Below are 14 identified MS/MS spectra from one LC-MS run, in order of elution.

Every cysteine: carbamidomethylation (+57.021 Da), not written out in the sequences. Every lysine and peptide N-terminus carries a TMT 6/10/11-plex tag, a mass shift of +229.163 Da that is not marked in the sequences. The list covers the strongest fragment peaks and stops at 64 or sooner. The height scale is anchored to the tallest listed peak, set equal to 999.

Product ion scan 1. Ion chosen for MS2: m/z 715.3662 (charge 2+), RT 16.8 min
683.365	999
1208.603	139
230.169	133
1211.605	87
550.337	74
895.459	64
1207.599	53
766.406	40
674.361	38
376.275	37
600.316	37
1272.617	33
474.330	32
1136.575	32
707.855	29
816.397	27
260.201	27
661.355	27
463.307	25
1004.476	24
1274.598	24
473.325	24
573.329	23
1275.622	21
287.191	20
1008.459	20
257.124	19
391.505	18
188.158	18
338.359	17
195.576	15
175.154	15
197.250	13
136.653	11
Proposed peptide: GM(+15.99)TESESSK
Probability: 90%
Could also be: none
PTMs: oxidation on M2
Calculated mass: 1428.7172 Da
Mass error: +0.4 ppm
Share of listed intensity explained: 66%
Protein match: Zinc transporter ZIP10 (Slc39a10, Q6P5F6)
Organism: Mus musculus
Residues whose order the peaks leave open: M2-T3, S5-E6
Ion assignments:
m/z 230.169: cleaved tag
m/z 287.191: b1
m/z 376.275: y1
m/z 463.307: y2
m/z 550.337: y3
m/z 600.316: b4-CH4SO
m/z 683.365: precursor-CH4SO^2
m/z 766.406: y5
m/z 816.397: b6-CH4SO
m/z 895.459: y6

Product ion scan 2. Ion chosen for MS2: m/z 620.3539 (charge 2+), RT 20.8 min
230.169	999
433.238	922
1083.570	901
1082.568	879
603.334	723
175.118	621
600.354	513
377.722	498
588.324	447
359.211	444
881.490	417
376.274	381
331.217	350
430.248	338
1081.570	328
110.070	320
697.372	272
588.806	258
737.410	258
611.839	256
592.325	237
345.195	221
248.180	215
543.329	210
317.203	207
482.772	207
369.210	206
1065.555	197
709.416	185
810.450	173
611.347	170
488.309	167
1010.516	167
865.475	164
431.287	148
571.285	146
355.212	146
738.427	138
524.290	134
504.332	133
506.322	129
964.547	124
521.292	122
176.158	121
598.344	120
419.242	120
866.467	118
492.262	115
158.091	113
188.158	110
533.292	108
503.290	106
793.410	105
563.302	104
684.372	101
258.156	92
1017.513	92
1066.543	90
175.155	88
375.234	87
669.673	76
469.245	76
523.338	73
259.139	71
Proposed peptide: EALGHQVTR
Probability: 99%
Could also be: none
PTMs: only the fixed ones
Calculated mass: 1238.6934 Da
Mass error: -0.1 ppm
Share of listed intensity explained: 49%
Protein match: Probable arginine--tRNA ligase, mitochondrial (Rars2, Q3U186)
Organism: Mus musculus
Residues whose order the peaks leave open: none
Ion assignments:
m/z 110.070: Imm-H
m/z 158.091: y1-NH3
m/z 175.118: y1
m/z 230.169: cleaved tag
m/z 258.156: y2-H2O
m/z 259.139: y2-NH3
m/z 331.217: a1
m/z 359.211: b1
m/z 369.210: b5^2
m/z 375.234: y3
m/z 430.248: b2
m/z 433.238: b6^2
m/z 482.772: b7^2
m/z 503.290: y4
m/z 524.290: b8-H2O^2
m/z 533.292: b8^2
m/z 543.329: b3
m/z 600.354: b4
m/z 611.347: precursor-H2O^2
m/z 611.839: precursor-NH3^2
m/z 697.372: y6
m/z 709.416: a5
m/z 737.410: b5
m/z 810.450: y7
m/z 865.475: b6
m/z 881.490: y8
m/z 964.547: b7

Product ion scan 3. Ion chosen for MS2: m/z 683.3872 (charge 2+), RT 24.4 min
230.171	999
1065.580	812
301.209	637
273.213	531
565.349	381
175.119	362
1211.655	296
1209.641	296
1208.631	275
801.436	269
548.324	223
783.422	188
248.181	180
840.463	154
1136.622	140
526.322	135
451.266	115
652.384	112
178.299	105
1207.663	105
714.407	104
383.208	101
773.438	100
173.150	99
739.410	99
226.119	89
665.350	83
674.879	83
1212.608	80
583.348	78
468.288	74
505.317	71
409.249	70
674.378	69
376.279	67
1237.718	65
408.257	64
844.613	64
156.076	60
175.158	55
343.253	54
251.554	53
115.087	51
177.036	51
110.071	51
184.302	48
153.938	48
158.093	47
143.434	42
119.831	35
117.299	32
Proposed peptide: APQTSSPPPVR
Probability: 99%
Could also be: none
PTMs: only the fixed ones
Calculated mass: 1364.7615 Da
Mass error: -1.2 ppm
Share of listed intensity explained: 66%
Protein match: Serine/arginine repetitive matrix protein 1 (Srrm1, Q52KI8)
Organism: Mus musculus
Residues whose order the peaks leave open: P2-Q3, P8-V10
Ion assignments:
m/z 158.093: y1-NH3
m/z 175.119: y1
m/z 226.119: internal-PQ
m/z 230.171: cleaved tag
m/z 273.213: a1
m/z 301.209: b1
m/z 451.266: y4-NH3
m/z 468.288: y4
m/z 526.322: b3
m/z 548.324: y5-NH3
m/z 565.349: y5
m/z 652.384: y6
m/z 674.378: precursor-H2O^2
m/z 674.879: precursor-NH3^2
m/z 714.407: b5
m/z 739.410: y7
m/z 773.438: a6
m/z 783.422: b6-H2O
m/z 801.436: b6
m/z 840.463: y8
m/z 1065.580: y10

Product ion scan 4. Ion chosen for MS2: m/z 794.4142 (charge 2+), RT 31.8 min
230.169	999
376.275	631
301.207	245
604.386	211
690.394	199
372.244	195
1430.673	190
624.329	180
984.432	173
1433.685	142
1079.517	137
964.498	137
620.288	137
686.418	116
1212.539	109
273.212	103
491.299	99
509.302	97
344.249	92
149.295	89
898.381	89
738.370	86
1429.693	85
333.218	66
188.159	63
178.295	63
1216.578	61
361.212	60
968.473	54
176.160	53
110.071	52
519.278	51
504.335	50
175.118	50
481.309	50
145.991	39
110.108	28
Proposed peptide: AAHDNMDIDK
Probability: 99%
Could also be: none
PTMs: only the fixed ones
Calculated mass: 1586.8128 Da
Mass error: +0.6 ppm
Share of listed intensity explained: 69%
Residues whose order the peaks leave open: M6-D7
Ion assignments:
m/z 110.071: Imm-H
m/z 230.169: cleaved tag
m/z 273.212: a1
m/z 301.207: b1
m/z 344.249: a2
m/z 372.244: b2
m/z 376.275: y1
m/z 481.309: a3
m/z 491.299: y2
m/z 509.302: b3
m/z 604.386: y3
m/z 624.329: b4
m/z 738.370: b5
m/z 964.498: y6
m/z 984.432: b7
m/z 1079.517: y7
m/z 1212.539: b9
m/z 1216.578: y8

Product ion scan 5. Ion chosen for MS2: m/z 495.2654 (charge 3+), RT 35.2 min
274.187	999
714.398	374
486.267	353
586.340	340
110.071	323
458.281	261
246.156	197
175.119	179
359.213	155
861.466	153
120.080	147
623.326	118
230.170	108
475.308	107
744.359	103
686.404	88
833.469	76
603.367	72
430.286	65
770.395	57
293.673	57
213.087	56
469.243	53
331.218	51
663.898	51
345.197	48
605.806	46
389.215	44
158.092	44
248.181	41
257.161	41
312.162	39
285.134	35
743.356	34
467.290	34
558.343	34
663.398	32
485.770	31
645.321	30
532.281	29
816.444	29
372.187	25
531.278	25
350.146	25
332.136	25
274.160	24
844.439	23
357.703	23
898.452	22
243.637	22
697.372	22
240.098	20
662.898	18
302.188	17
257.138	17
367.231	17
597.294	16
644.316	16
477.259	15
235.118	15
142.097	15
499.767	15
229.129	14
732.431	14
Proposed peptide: EVQQFHPDVR
Probability: 99%
Could also be: none
PTMs: only the fixed ones
Calculated mass: 1482.7782 Da
Mass error: -2.6 ppm
Share of listed intensity explained: 79%
Protein match: Germinal-center associated nuclear protein (Mcm3ap, Q9WUU9)
Organism: Mus musculus
Residues whose order the peaks leave open: none
Ion assignments:
m/z 110.071: Imm-H
m/z 120.080: Imm-F
m/z 158.092: y1-NH3
m/z 175.119: y1
m/z 213.087: internal-PD
m/z 230.170: cleaved tag
m/z 235.118: internal-HP
m/z 243.637: y4^2
m/z 257.138: internal-FH-CO
m/z 257.161: y2-NH3
m/z 274.187: y2
m/z 285.134: internal-FH
m/z 331.218: a1
m/z 350.146: internal-HPD
m/z 359.213: b1
m/z 372.187: y3-NH3
m/z 389.215: y3
m/z 430.286: a2
m/z 458.281: b2
m/z 469.243: y4-NH3
m/z 486.267: y4
m/z 499.767: b6^2
m/z 558.343: a3
m/z 586.340: b3
m/z 597.294: b8-NH3^2
m/z 605.806: b8^2
m/z 623.326: y5
m/z 686.404: a4
m/z 697.372: b4-NH3
m/z 714.398: b4
m/z 770.395: y6
m/z 833.469: a5
m/z 844.439: b5-NH3
m/z 861.466: b5
m/z 898.452: y7

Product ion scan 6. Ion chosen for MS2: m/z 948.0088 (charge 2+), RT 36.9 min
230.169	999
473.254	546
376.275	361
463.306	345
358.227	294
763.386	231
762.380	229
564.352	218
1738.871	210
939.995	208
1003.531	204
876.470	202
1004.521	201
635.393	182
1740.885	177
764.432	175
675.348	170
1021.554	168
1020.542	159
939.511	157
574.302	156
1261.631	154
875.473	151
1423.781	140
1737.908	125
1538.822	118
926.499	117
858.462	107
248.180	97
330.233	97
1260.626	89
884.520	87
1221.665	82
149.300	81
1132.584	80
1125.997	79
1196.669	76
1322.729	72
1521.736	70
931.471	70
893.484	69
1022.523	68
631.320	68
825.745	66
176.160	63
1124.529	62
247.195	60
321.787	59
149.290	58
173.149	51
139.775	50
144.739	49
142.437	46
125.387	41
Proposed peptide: QDTTSIQQEATSK
Probability: 99%
Could also be: none
PTMs: only the fixed ones
Calculated mass: 1894.0049 Da
Mass error: -1.0 ppm
Share of listed intensity explained: 55%
Protein match: CMP-sialic acid transporter (Slc35a1, Q61420)
Organism: Mus musculus
Residues whose order the peaks leave open: none
Ion assignments:
m/z 230.169: cleaved tag
m/z 330.233: a1
m/z 358.227: b1
m/z 376.275: y1
m/z 463.306: y2
m/z 473.254: b2
m/z 564.352: y3
m/z 574.302: b3
m/z 635.393: y4
m/z 675.348: b4
m/z 762.380: b5
m/z 764.432: y5
m/z 875.473: b6
m/z 1003.531: b7
m/z 1020.542: y7
m/z 1021.554: y7 13C
m/z 1260.626: b9

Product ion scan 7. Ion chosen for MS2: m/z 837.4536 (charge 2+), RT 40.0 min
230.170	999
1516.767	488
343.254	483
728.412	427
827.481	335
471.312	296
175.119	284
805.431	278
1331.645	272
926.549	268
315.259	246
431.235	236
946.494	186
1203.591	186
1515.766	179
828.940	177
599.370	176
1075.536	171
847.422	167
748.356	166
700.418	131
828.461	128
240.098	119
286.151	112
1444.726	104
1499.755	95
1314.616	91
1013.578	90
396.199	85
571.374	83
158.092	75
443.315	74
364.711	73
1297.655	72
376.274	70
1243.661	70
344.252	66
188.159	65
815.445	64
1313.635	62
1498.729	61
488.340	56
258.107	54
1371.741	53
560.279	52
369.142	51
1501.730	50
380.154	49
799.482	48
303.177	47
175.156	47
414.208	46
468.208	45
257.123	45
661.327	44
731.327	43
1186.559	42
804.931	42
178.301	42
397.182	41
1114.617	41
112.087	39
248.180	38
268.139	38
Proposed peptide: LQQEVVSTEQQR
Probability: 99%
Could also be: none
PTMs: only the fixed ones
Calculated mass: 1672.8947 Da
Mass error: -1.2 ppm
Share of listed intensity explained: 74%
Protein match: A-kinase anchor protein 9 (Akap9, Q70FJ1)
Organism: Mus musculus
Residues whose order the peaks leave open: none
Ion assignments:
m/z 112.087: Imm-R-NH3
m/z 158.092: y1-NH3
m/z 175.119: y1
m/z 230.170: cleaved tag
m/z 240.098: internal-QE-H2O
m/z 257.123: internal-QQ
m/z 258.107: internal-QE
m/z 286.151: y2-NH3
m/z 303.177: y2
m/z 315.259: a1
m/z 343.254: b1
m/z 414.208: y3-NH3
m/z 431.235: y3
m/z 443.315: a2
m/z 471.312: b2
m/z 560.279: y4
m/z 571.374: a3
m/z 599.370: b3
m/z 661.327: y5
m/z 700.418: a4
m/z 728.412: b4
m/z 731.327: y6-NH3
m/z 748.356: y6
m/z 799.482: a5
m/z 827.481: b5
m/z 828.940: precursor-NH3^2
m/z 847.422: y7
m/z 926.549: b6
m/z 946.494: y8
m/z 1013.578: b7
m/z 1075.536: y9
m/z 1114.617: b8
m/z 1186.559: y10-NH3
m/z 1203.591: y10
m/z 1243.661: b9
m/z 1313.635: y11-H2O
m/z 1314.616: y11-NH3
m/z 1331.645: y11
m/z 1371.741: b10

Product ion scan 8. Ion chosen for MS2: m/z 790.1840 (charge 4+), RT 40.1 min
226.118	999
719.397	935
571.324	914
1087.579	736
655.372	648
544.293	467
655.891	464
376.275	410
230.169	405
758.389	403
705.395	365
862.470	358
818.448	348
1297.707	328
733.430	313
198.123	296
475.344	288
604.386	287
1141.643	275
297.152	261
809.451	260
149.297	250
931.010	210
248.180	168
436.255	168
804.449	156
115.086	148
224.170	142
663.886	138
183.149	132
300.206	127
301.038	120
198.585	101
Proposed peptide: HRPQPPAQPAQPTPQPLPQEEEVK
Probability: 90%
Could also be: none
PTMs: only the fixed ones
Calculated mass: 3156.7086 Da
Mass error: -0.5 ppm
Share of listed intensity explained: 74%
Protein match: SET-binding protein (Setbp1, Q9Z180)
Organism: Mus musculus
Residues whose order the peaks leave open: H1-Q8, P9-A10, P12-T13, P14-Q15, P16-L17, P18-Q19
Ion assignments:
m/z 198.123: internal-PQ-CO
m/z 226.118: internal-PQ
m/z 230.169: cleaved tag
m/z 376.275: y1
m/z 436.255: internal-PQPL
m/z 475.344: y2
m/z 544.293: y7^2
m/z 571.324: b8^2
m/z 604.386: y3
m/z 655.372: b10^2
m/z 719.397: b11^2
m/z 733.430: y4
m/z 809.451: b13-H2O^2
m/z 818.448: b13^2
m/z 862.470: y5
m/z 931.010: b15^2
m/z 1087.579: y7
m/z 1141.643: b8
m/z 1297.707: y9

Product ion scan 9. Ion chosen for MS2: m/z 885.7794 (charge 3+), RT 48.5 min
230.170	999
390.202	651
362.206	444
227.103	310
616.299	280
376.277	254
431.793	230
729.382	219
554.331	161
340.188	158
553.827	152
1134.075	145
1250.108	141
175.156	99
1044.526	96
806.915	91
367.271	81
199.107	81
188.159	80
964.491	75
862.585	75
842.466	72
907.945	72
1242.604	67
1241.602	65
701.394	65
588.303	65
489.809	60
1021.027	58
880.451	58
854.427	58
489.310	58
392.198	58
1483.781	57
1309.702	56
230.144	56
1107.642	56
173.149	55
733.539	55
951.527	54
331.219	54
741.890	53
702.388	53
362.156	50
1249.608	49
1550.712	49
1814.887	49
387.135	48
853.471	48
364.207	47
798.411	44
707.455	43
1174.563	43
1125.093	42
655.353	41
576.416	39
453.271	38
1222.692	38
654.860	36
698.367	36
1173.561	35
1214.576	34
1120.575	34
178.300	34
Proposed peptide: CPEILSDESSSDEDEKK
Probability: 99%
Could also be: none
PTMs: only the fixed ones
Calculated mass: 2654.3201 Da
Mass error: -1.4 ppm
Share of listed intensity explained: 69%
Residues whose order the peaks leave open: P2-E3, S6-D7, S11-D12
Ion assignments:
m/z 199.107: internal-PE-CO
m/z 227.103: internal-PE
m/z 230.170: cleaved tag
m/z 340.188: internal-PEI
m/z 362.206: a1
m/z 367.271: y2^2
m/z 376.277: y1
m/z 390.202: b1
m/z 431.793: y3^2
m/z 453.271: internal-PEIL
m/z 489.310: y4^2
m/z 489.809: y4^2 13C
m/z 553.827: y5^2
m/z 554.331: y5^2 13C
m/z 588.303: a3
m/z 616.299: b3
m/z 654.860: y7^2
m/z 698.367: y8^2
m/z 729.382: b4
m/z 733.539: y2
m/z 741.890: y9^2
m/z 842.466: b5
m/z 862.585: y3
m/z 1044.526: b7
m/z 1173.561: b8
m/z 1174.563: b8 13C
m/z 1242.604: b9-H2O

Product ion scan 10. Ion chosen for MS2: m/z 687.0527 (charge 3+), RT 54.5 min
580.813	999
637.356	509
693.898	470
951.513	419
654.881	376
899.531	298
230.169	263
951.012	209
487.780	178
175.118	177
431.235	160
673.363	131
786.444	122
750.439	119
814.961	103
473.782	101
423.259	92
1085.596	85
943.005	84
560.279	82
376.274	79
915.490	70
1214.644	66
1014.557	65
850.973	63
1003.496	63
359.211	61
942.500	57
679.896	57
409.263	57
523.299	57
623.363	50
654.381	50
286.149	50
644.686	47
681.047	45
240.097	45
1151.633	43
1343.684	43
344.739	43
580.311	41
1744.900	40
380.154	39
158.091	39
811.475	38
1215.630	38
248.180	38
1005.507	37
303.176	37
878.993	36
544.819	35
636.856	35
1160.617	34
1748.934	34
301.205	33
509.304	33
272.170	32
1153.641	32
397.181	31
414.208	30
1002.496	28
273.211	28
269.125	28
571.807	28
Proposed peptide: EKEEADLLLEQQR
Probability: 99%
Could also be: none
PTMs: only the fixed ones
Calculated mass: 2058.1363 Da
Mass error: -0.0 ppm
Share of listed intensity explained: 64%
Residues whose order the peaks leave open: none
Ion assignments:
m/z 158.091: y1-NH3
m/z 175.118: y1
m/z 230.169: cleaved tag
m/z 286.149: y2-NH3
m/z 303.176: y2
m/z 359.211: b1
m/z 414.208: y3-NH3
m/z 423.259: b3^2
m/z 431.235: y3
m/z 487.780: b4^2
m/z 523.299: b5^2
m/z 560.279: y4
m/z 571.807: b6-H2O^2
m/z 580.813: b6^2
m/z 637.356: b7^2
m/z 673.363: y5
m/z 681.047: precursor-H2O^3
m/z 693.898: b8^2
m/z 750.439: b9^2
m/z 786.444: y6
m/z 814.961: b10^2
m/z 850.973: y12^2
m/z 878.993: b11^2
m/z 899.531: y7
m/z 1014.557: y8
m/z 1085.596: y9
m/z 1160.617: b6
m/z 1214.644: y10
m/z 1343.684: y11

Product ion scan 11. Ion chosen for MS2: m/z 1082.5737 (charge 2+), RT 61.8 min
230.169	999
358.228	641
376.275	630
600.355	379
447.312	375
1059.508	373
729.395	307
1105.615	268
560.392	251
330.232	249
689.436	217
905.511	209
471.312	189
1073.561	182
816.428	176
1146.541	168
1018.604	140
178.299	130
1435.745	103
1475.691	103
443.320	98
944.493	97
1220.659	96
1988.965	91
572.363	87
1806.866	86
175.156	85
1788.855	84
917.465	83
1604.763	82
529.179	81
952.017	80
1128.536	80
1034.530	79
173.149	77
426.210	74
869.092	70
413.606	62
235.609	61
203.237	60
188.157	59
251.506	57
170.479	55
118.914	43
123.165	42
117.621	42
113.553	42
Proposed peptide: QLEESQDSLSEELAK
Probability: 99%
Could also be: none
PTMs: only the fixed ones
Calculated mass: 2163.1313 Da
Mass error: +0.7 ppm
Share of listed intensity explained: 82%
Residues whose order the peaks leave open: S10-E11
Ion assignments:
m/z 230.169: cleaved tag
m/z 330.232: a1
m/z 358.228: b1
m/z 376.275: y1
m/z 443.320: a2
m/z 447.312: y2
m/z 471.312: b2
m/z 560.392: y3
m/z 572.363: a3
m/z 600.355: b3
m/z 689.436: y4
m/z 729.395: b4
m/z 816.428: b5
m/z 905.511: y6
m/z 944.493: b6
m/z 1018.604: y7
m/z 1059.508: b7
m/z 1073.561: precursor-H2O^2
m/z 1105.615: y8
m/z 1128.536: b8-H2O
m/z 1146.541: b8
m/z 1220.659: y9
m/z 1435.745: y11
m/z 1475.691: b11
m/z 1604.763: b12
m/z 1788.855: b14

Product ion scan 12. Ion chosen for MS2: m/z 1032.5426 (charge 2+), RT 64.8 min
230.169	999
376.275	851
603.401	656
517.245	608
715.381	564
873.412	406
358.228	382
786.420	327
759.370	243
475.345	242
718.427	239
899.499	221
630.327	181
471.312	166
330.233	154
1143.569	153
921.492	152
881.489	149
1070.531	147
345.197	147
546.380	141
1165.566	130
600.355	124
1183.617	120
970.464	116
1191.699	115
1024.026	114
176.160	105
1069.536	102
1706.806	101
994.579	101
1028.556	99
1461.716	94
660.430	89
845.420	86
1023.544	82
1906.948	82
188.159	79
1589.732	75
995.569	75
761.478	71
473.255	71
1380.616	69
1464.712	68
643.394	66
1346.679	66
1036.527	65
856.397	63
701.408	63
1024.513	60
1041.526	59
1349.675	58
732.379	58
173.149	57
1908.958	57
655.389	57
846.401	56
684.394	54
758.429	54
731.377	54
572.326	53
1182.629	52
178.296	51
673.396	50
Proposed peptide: QLEDAIEDCTNAVK
Probability: 90%
Could also be: none
PTMs: only the fixed ones
Calculated mass: 2063.0611 Da
Mass error: +4.6 ppm
Share of listed intensity explained: 54%
Protein match: DnaJ homolog subfamily C member 7 (Dnajc7, Q9QYI3)
Organism: Mus musculus
Residues whose order the peaks leave open: none
Ion assignments:
m/z 230.169: cleaved tag
m/z 330.233: a1
m/z 358.228: b1
m/z 376.275: y1
m/z 471.312: b2
m/z 475.345: y2
m/z 546.380: y3
m/z 600.355: b3
m/z 643.394: y4-NH3
m/z 660.430: y4
m/z 715.381: b4
m/z 758.429: a5
m/z 761.478: y5
m/z 786.420: b5
m/z 845.420: y13-NH3^2
m/z 881.489: b6-H2O
m/z 899.499: b6
m/z 921.492: y6
m/z 1023.544: precursor-H2O^2
m/z 1024.026: precursor-NH3^2
m/z 1028.556: b7
m/z 1036.527: y7
m/z 1143.569: b8
m/z 1165.566: y8
m/z 1349.675: y10
m/z 1464.712: y11
m/z 1589.732: b12

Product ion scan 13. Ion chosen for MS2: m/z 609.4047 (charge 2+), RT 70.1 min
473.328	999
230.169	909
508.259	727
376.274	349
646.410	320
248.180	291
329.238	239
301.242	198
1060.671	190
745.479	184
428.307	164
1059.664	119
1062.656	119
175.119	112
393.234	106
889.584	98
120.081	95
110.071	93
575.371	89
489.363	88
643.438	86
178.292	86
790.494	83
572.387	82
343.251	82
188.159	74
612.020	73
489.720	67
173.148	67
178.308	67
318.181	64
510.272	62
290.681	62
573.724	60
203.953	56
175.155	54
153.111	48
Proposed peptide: VVFAVPK
Probability: 99%
Could also be: none
PTMs: only the fixed ones
Calculated mass: 1216.7949 Da
Mass error: -0.1 ppm
Share of listed intensity explained: 58%
Residues whose order the peaks leave open: none
Ion assignments:
m/z 120.081: Imm-F
m/z 230.169: cleaved tag
m/z 301.242: a1
m/z 318.181: internal-VFA
m/z 329.238: b1
m/z 376.274: y1
m/z 428.307: b2
m/z 473.328: y2
m/z 572.387: y3
m/z 575.371: b3
m/z 643.438: y4
m/z 646.410: b4
m/z 745.479: b5
m/z 790.494: y5

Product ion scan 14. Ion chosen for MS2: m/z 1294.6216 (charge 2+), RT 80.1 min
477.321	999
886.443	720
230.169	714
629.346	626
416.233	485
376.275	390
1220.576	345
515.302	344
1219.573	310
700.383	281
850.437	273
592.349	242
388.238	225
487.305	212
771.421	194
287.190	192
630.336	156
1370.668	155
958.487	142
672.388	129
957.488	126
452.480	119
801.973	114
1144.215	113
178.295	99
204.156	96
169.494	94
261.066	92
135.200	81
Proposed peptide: GEVNAADAFDIGSFDEEDTK
Probability: 99%
Could also be: none
PTMs: only the fixed ones
Calculated mass: 2587.2332 Da
Mass error: -1.7 ppm
Share of listed intensity explained: 86%
Residues whose order the peaks leave open: F9-D10, I11-D15
Ion assignments:
m/z 230.169: cleaved tag
m/z 287.190: b1
m/z 376.275: y1
m/z 388.238: a2
m/z 416.233: b2
m/z 477.321: y2
m/z 487.305: a3
m/z 515.302: b3
m/z 592.349: y3
m/z 629.346: b4
m/z 672.388: a5
m/z 700.383: b5
m/z 771.421: b6
m/z 850.437: y5
m/z 886.443: b7
m/z 957.488: b8
m/z 958.487: b8 13C
m/z 1219.573: b10
m/z 1220.576: b10 13C

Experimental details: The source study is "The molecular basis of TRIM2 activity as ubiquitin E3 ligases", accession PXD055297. Organisms in this study: Homo sapiens and Mus musculus. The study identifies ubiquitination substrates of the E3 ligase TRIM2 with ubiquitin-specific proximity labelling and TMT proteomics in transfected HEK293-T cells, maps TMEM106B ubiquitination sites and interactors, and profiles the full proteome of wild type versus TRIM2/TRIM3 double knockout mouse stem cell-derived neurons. Lysis, reduction/alkylation, SP3 trypsin digestion, TMT isobaric labelling, pooling, offline high pH reversed-phase fractionation; nanoLC C18 with DDA on Orbitrap Fusion Lumos, positive mode. Sample conditions: method: TMT isobaric labelling, high pH reversed-phase fractionation, nanoLC-MS/MS DDA; fraction: fraction 7. The protein sample was treated with trypsin for digestion. Frag. method: HCD.